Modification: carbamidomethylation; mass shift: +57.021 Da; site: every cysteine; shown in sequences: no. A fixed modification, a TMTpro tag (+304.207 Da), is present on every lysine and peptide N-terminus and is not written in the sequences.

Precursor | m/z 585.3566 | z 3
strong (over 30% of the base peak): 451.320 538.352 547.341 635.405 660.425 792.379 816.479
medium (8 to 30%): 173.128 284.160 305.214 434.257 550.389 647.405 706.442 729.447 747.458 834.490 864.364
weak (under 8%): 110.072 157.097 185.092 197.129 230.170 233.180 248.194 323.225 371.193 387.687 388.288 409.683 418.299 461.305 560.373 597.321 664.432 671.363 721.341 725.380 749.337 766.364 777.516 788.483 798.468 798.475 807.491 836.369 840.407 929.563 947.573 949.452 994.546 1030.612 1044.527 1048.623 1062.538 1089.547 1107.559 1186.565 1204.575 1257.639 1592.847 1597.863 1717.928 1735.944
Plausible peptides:
  ELLSSITAPSK [very high]
PTMs: only the fixed ones | Formula: C66[13C]14H138N14[15N]4O24 | Precursor error: -0.2 ppm | Cleavages seen: 10 of 10 | From protein: Pigment epithelium-derived factor (SERPINF1, A0A9F2REC2) | Location: 123-133 | Observed mass: 1753.048 Da | Stretches of unproven order: none
Assignments: {"y1": 451.320, "y2": 538.352, "y3": 635.405, "y4": 706.442, "y5": 807.491, "b1": 434.257, "b2": 547.341, "b3": 660.425, "b4": 747.458, "b5": 834.490, "b6": 947.573, "b7": 1048.623, "b4-H2O": 729.447, "b5-H2O": 816.479, "b6-H2O": 929.563, "b7-H2O": 1030.612, "internal PS-CO": 157.097, "internal PS": 185.092, "whole tag": 305.214}

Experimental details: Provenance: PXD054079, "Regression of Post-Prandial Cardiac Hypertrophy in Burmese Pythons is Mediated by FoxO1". The sample was taken from Python bivittatus. Proteolysis: trypsin. The instrument used was Q Exactive HF-X. Where isotope peaks gave a fragment's charge, it was converted to its singly charged m/z.